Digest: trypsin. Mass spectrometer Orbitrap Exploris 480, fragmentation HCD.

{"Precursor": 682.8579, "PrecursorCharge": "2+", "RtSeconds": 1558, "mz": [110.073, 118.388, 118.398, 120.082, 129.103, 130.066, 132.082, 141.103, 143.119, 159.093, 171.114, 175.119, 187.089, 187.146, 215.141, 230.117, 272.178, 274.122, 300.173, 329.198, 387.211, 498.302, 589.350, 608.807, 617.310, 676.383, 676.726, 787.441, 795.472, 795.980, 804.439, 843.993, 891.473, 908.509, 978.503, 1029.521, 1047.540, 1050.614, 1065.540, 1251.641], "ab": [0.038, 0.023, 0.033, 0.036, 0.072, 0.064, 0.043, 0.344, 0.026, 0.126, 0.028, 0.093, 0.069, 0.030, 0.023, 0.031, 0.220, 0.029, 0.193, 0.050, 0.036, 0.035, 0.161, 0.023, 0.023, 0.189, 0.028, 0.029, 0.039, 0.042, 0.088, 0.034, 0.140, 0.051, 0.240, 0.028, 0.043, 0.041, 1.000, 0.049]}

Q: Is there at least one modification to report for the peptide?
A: Nope.

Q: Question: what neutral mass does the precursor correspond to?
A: Computed: 1363.701 Da. Method: (m/z − 1.00728) × 2.

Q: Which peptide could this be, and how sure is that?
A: IWSSSQSPFAVR
Est. probability: 99%

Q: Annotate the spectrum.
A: 120.082 (immonium F); 143.119 (int(AV-CO)); 159.093 (immonium W); 171.114 (int(AV)); 175.119 (y1); 272.178 (a2); 274.122 (int(WS)); 300.173 (b2); 589.350 (y5); 617.310 (y11-H2O(2+)); 676.383 (y6); 804.439 (y7); 891.473 (y8); 978.503 (y9); 1065.540 (y10)

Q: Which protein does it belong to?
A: 4-hydroxybenzoyl-CoA reductase subunit alpha (DEACI_1597, A0A8S0WN18), residues 230 to 241.

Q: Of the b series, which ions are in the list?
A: b2.